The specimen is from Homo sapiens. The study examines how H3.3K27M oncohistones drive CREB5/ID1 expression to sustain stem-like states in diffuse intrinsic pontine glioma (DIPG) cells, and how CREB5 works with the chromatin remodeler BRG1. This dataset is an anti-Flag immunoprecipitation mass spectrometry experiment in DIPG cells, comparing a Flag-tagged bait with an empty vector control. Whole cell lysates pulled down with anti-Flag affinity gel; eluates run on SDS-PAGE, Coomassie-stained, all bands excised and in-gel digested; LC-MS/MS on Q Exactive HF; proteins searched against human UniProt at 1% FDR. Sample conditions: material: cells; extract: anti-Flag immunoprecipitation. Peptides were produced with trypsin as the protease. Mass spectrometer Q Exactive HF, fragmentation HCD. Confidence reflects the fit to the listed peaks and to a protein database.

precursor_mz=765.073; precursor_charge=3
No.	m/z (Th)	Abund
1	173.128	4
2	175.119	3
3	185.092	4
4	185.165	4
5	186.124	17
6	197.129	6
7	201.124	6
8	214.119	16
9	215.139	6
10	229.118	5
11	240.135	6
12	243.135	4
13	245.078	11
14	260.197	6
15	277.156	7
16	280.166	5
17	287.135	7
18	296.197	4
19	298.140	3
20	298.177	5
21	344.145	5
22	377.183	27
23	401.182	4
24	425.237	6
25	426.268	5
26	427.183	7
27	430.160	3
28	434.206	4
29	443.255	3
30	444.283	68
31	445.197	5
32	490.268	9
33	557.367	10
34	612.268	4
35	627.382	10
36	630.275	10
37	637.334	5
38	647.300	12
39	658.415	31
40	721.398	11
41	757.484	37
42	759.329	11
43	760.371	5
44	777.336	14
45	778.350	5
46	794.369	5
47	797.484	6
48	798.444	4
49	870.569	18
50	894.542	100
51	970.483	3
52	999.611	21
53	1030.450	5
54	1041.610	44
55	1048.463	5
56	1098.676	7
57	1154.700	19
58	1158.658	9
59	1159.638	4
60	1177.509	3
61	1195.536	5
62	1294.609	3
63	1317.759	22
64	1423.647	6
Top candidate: EDVTGQFPSSFVEIVTIPSLK
Match probability: 0.99
Backbone bonds with an ion: 14 of 20
Protein: Dynamin-binding protein (DNMBP, Q6XZF7)
Taxon: Homo sapiens
Order not fixed by the main ion series: E1-D2, G5-Q6, P8-S10, P18-S19, L20-K21
Annotated peaks: 260.197 y_2 +LK, 444.283 y_4 +PS, 557.367 y_5 +I, 658.415 y_6 +T, 757.484 y_7 +V, 870.569 y_8 +I, 999.611 y_9 +E, 1098.676 y_10 +V, 245.078 b_2 +ED, 344.145 b_3 +V, 445.197 b_4 +T, 630.275 b_6 +GQ, 777.336 b_7 +F, 1048.463 b_10 +PSS, 1195.536 b_11 +F, 1294.609 b_12 +V, 1423.647 b_13 +E, 426.268 y_4-H2O, 427.183 b_4-H2O, 612.268 b_6-H2O, 759.329 b_7-H2O, 1030.450 b_10-H2O, 1177.509 b_11-H2O, 173.128 internal-VT-CO, 185.092 internal-PS, 197.129 internal-TI-H2O, 201.124 internal-VT, 215.139 internal-TI, 229.118 internal-VE, 243.135 internal-EI, 280.166 internal-IPS-H2O, 287.135 internal-TGQ, 298.177 internal-IPS, 434.206 internal-TGQF